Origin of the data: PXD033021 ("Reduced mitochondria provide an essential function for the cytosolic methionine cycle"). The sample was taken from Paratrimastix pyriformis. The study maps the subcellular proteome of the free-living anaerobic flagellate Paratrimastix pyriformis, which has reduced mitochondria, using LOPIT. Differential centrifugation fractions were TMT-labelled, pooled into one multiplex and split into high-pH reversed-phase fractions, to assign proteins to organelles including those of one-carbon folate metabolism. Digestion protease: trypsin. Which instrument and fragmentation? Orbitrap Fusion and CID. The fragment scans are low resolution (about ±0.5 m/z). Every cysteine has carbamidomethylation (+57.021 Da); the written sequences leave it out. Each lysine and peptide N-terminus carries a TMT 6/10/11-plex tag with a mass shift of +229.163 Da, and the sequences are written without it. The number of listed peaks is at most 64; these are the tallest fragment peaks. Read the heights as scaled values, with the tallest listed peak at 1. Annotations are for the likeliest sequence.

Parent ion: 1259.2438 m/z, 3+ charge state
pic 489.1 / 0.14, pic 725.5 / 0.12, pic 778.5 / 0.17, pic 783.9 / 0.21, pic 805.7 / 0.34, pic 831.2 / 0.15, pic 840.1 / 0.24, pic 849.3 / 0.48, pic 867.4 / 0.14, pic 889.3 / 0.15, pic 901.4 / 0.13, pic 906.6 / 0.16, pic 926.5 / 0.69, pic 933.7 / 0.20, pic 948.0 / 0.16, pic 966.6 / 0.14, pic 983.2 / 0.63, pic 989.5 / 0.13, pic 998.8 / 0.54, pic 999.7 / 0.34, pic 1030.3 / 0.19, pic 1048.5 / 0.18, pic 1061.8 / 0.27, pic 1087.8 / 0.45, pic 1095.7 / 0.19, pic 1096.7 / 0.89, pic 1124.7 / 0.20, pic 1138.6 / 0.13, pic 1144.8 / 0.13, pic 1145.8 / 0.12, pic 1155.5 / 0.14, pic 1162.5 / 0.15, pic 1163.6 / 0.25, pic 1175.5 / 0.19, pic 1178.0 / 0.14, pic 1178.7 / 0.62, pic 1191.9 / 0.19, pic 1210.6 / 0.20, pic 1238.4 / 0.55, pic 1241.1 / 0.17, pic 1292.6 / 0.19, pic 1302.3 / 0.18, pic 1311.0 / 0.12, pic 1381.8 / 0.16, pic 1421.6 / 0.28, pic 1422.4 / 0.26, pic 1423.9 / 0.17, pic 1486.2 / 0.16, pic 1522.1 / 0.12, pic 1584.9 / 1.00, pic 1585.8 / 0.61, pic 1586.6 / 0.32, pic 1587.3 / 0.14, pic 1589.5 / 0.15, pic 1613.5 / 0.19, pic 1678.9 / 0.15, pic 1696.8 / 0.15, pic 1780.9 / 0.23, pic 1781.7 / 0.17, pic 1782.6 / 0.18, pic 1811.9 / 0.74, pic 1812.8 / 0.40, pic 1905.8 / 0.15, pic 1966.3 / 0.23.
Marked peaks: 1292.6 y10+, 1696.8 y14+, 849.3 y14++, 1811.9 y15+ +D, 906.6 y15++, 998.8 y17++ +AI, 1096.7 y19++ +PV, 1178.0 y20++ +Y, 1486.2 y26++, 1522.1 y27++ +A, 805.7 b5+, 933.7 b6+ +Q, 1061.8 b8+ +GA, 1175.5 b9+ +N, 1584.9 b12+ +MDY, 1780.9 b14+ +PV, 926.5 b15++ +A, 983.2 b16++ +I, 1678.9 y14-H2O+, 1087.8 y19-H2O++, 1585.8 b12+ M+1, 1812.8 y15+ M+1
Peptide call: EFVEAQGANMDYPVAIDPSGYMNTN(+0.98)YFQAFR
Confidence: about even, 55%
Lower-ranked matches: EFVEAQGANMDYPVAIDPSGYMN(+0.98)TNYFQAFR - less likely, 25%; EFVEAQGANMDYPVAIDPSGYMNTNYFQ(+0.98)AFR - less likely, 10%; anything else - less likely, 10%
The site of the modification is ambiguous.
Protein match: Thiol-disulfide oxidoreductase ResA (PAPYR_6216, A0ABQ8UIR7) | Position in protein: 192-222 | Protein's organism: Paratrimastix pyriformis | Observed mass: 3774.710 Da